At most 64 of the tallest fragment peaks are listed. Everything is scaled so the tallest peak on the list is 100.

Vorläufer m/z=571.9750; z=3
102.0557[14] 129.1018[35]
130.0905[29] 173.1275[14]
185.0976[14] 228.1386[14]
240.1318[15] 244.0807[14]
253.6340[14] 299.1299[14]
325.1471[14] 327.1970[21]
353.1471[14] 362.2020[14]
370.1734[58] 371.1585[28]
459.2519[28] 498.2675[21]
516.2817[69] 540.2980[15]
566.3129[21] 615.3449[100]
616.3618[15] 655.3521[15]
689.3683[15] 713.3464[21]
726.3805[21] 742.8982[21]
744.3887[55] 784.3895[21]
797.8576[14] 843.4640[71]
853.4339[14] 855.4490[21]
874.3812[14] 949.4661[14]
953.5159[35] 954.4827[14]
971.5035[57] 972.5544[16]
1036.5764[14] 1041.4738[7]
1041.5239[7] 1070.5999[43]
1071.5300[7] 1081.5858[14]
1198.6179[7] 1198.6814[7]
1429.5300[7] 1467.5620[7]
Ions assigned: 362.2020: y4 | 459.2519: y5 +P | 516.2817: y6 +G | 615.3449: y7 +V | 744.3887: y8 +E | 843.4640: y9 +V | 971.5035: y10 +Q | 1070.5999: y11 +V | 1198.6814: y12 +K | 742.8982: y15++ +SAQ | 129.1018: y1-H2O | 498.2675: y6-H2O | 954.4827: y10-NH3 | 655.3521: y13-NH3++ | 299.1299: b3-H2O | 370.1734: b4-H2O | 371.1585: b4-NH3 | 726.3805: b7-NH3 | 953.5159: b9-NH3 | 102.0557: imm(E)
Interpretation: QTSAQKVQVEVGPSGAK (prob. 0.99)
Formula: C72H124N22O26
Calculated mass: 1712.9057 Da
Precursor error: -1.5 ppm
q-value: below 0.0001
Precursor neutral mass: 1712.903 Da
Residues the ladder does not order: Q1-T2, S3-Q5, S14-K17

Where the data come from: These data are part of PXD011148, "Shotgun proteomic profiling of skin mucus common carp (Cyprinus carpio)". The sample derives from Cyprinus carpio. Conditions of this sample: material: skin mucus; treatment: Ichthyophthirius multifiliis exposure by cohabitation; time: 9 days post-exposure; group: exposed 9 days. The digest was prepared with trypsin. Analysis was carried out on TripleTOF 5600.